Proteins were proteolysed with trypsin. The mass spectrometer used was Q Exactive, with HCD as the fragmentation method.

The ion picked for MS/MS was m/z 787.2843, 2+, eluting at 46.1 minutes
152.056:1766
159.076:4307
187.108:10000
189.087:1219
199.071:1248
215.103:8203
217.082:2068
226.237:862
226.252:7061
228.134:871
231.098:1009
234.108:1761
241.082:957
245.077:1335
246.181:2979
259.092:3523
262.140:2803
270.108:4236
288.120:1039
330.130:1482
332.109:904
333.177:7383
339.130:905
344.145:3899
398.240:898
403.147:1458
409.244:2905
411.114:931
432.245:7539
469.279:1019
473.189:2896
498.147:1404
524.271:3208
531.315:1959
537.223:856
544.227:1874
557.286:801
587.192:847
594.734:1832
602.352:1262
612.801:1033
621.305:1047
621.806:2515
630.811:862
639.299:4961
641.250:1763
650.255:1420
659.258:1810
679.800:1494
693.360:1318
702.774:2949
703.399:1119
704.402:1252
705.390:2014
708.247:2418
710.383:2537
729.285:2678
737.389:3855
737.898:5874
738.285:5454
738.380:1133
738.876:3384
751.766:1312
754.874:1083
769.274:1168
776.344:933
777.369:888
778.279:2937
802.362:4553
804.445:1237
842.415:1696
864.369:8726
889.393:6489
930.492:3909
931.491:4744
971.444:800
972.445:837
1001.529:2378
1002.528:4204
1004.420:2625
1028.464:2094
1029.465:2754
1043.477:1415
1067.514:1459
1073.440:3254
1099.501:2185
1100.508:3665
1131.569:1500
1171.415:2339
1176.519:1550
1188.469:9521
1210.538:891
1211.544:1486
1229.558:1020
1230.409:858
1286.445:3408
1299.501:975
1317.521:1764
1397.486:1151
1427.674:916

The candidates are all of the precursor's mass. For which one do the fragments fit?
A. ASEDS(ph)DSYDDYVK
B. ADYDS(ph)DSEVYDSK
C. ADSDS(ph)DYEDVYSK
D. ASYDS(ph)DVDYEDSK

Pick A, ASEDS(ph)DSYDDYVK.

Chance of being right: 99%
Ions assigned: b(2) (159.08) | y(2) (246.18) | b(3)-H2O (270.11) | b(3) (288.12) | internal-SED (332.11) | b(4) (403.15) | y(3) (409.24) | y(4) (524.27) | y(9)-H3PO4(2+) (537.22) | b(6)-H3PO4 (587.19) | y(10)-H3PO4(2+) (594.73) | y(5) (639.30) | y(11)-H3PO4(2+) (659.26) | y(12)-H3PO4(2+) (702.77) | y(11)(2+) (708.25) | y(12)(2+) (751.77) | precursor-H2O(2+) (778.28) | y(6) (802.36) | y(7) (889.39) | y(8) (1004.42) | y(9)-H3PO4 (1073.44) | y(9) (1171.42) | y(10)-H3PO4 (1188.47) | b(11)-H3PO4 (1230.41) | y(10) (1286.45) | y(11)-H3PO4 (1317.52) | y(11)-H2O (1397.49)